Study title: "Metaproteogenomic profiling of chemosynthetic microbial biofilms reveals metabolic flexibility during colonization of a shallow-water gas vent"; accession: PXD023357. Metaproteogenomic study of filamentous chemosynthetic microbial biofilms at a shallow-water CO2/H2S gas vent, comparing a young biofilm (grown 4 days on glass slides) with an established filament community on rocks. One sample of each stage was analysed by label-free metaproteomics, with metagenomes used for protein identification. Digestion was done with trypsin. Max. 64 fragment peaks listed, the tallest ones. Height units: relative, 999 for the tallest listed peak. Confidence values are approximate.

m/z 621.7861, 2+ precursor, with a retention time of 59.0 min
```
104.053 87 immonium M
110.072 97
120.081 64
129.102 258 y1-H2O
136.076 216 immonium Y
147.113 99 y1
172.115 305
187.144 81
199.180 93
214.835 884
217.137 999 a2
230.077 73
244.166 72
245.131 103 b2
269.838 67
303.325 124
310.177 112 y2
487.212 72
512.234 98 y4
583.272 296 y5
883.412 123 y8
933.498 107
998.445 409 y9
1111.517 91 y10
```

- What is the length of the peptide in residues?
  The peptide is 11 residues long.

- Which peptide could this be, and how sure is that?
  MLDSNVASDYK
Confidence: 0.99

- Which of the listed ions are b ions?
  b2.

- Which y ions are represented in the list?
  y1, y2, y4, y5, y8, y9 and y10.